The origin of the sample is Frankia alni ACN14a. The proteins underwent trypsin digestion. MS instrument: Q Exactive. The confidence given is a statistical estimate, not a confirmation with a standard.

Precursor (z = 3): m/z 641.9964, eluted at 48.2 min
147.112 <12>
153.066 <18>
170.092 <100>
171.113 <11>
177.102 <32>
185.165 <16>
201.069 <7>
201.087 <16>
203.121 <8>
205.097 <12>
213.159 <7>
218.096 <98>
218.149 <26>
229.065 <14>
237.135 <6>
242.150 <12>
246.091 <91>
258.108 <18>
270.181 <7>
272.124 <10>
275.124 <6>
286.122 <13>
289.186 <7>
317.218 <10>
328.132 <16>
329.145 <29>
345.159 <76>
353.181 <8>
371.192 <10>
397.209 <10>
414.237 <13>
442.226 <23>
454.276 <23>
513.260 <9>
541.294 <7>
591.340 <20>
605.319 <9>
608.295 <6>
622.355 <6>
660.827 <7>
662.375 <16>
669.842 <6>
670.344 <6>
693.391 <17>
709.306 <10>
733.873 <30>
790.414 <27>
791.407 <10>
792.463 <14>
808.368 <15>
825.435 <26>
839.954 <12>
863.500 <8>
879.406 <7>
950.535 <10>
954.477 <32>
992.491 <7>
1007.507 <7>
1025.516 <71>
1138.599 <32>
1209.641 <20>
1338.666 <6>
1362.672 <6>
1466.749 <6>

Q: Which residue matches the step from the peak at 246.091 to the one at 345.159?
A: The gap amounts to 99.068; the matching residue is valine (V) at residue mass 99.068.

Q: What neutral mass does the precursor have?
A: 1922.967 Da, found by subtracting 1.00728 from the m/z and multiplying the difference by 3.

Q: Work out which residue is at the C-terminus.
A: K = lysine.

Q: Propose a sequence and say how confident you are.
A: NMVLGAEALAEYAHHVAK
Assignment confidence: high
Close rivals: -

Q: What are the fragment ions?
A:
147.112: y1
218.149: y2
317.218: y3
454.276: y4
591.340: y5
662.375: y6
825.435: y7
954.477: y8
1025.516: y9
513.260: y9^2
1138.599: y10
1209.641: y11
605.319: y11^2
1338.666: y12
669.842: y12^2
1466.749: y14
733.873: y14^2
790.414: y15^2
839.954: y16^2
246.091: b2
345.159: b3
1007.507: y9-H2O
229.065: b2-NH3
328.132: b3-NH3
218.096: a2
171.113: internal-LG
185.165: internal-VL-CO
201.087: internal-AE
213.159: internal-VL
237.135: internal-HV
242.150: internal-LGA
258.108: internal-GAE
270.181: internal-VLG
272.124: internal-AEA
275.124: internal-HH
329.145: internal-GAEA
371.192: internal-LGAE
670.344: y12^2 iso1

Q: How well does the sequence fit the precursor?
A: +0.1 ppm, based on a calculated m/z of 641.9964.

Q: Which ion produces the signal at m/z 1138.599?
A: The peak at m/z 1138.599 belongs to y10, i.e. the last 10 residues (LAEYAHHVAK), charge 1+.